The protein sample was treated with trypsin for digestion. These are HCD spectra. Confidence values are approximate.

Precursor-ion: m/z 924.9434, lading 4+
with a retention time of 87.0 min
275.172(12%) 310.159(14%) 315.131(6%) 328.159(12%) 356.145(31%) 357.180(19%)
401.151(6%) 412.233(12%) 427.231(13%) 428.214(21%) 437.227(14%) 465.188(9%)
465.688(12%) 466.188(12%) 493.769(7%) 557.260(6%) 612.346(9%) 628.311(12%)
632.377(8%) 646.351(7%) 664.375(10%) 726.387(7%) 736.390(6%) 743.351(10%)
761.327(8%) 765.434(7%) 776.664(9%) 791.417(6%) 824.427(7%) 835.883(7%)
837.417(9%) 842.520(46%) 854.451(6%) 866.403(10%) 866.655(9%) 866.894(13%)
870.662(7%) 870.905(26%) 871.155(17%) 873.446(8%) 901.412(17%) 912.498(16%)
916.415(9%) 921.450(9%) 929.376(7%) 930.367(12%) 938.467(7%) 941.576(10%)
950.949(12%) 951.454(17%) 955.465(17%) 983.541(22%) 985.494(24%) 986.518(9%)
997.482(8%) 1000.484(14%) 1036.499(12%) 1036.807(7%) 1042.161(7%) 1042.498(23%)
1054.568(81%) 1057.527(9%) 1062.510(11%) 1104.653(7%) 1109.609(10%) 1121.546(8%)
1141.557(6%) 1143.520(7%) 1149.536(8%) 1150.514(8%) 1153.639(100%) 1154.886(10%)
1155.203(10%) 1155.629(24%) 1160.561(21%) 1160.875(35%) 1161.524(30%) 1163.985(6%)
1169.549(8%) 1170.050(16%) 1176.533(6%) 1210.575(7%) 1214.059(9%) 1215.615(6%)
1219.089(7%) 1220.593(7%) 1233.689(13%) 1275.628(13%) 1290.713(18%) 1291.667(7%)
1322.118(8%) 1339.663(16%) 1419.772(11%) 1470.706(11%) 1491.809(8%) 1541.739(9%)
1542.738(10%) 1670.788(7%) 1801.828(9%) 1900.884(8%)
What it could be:
  NVNVKPGDMVSEGQELVVMEAMK[Biotin]MQNSLHAGK (prob. 0.90)
Modifications: biotinylation on K23
Formula: C155H258N44O50S5
Calculated monoisotopic mass: 3695.7602 Da
Bonds covered: 20 of 31
Residues the ladder does not order: N1-N3, K5-D8, E12-Q14, E15-L16, S27-L28, A30-K32
Ion assignments: y9 = 985.49 | y15++ isotope = 951.45 | b9 = 955.47 | y14++ = 901.41 | y10 = 1339.66 | y16++ = 1000.48 | b4 = 427.23 | b3 = 328.16 | y3 = 275.17 | y15++ = 950.95 | y4 = 412.23 | y11 = 1470.71 | y12 isotope = 1542.74 | y6 = 612.35 | y12 = 1541.74 | y14 = 1801.83 | y8-NH3 = 837.42 | y15 = 1900.88 | y18++ = 1121.55 | y22++ = 1322.12 | y7 = 726.39 | y13++ = 835.88 | b8 = 824.43 | y13 = 1670.79 | y8 = 854.45 | b11 = 1141.56